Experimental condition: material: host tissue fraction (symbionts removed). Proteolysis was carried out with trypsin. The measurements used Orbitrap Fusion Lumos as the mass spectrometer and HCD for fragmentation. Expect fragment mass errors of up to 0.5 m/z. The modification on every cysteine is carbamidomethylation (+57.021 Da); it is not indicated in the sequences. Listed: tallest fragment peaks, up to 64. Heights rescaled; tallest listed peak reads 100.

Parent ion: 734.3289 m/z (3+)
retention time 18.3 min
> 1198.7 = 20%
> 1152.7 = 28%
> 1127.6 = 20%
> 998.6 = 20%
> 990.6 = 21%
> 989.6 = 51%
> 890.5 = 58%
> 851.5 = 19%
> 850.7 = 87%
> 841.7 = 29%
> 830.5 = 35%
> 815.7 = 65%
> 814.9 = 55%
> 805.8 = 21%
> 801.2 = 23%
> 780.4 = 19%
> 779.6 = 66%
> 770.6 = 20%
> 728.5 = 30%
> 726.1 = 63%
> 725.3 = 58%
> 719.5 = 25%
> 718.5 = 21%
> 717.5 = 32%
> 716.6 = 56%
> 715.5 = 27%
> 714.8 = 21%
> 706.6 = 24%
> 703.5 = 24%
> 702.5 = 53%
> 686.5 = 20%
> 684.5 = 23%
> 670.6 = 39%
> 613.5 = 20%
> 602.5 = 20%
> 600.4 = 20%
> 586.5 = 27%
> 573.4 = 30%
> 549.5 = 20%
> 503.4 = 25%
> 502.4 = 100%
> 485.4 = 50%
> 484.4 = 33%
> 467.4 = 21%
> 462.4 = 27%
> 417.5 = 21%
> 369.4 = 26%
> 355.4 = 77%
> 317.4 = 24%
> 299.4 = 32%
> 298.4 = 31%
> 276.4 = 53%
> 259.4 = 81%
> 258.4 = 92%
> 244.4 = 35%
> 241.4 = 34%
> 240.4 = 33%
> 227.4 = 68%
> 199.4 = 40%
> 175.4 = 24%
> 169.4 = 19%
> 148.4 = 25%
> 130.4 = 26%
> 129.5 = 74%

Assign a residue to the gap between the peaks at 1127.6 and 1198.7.
It works out to 71.1, which fits alanine (A) (residue mass 71.0).

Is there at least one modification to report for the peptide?
No, nothing to report.

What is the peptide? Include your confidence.
KEGEEEKPAEATEEAAPEQE
Certainty: very strong, 99%

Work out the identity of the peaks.
y1+ 148.4; y2+ 276.4; y4+ 502.4; b2+ 258.4; b6+ 702.5; b7+ 830.5; b9+ 998.6; b10+ 1127.6; b11+ 1198.7; b13++ 714.8; b14++ 779.6; b16++ 850.7; b6-H2O+ 684.5; b14-H2O++ 770.6; b16-H2O++ 841.7; y5+ or b5+ 573.4; y15++ or b15++ 814.9; p-H2O+++ 728.5; y4+ isotope 503.4; b6+ isotope 703.5

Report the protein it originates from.
Failed axon connections protein (A0A913XQ18), residues 345 to 364.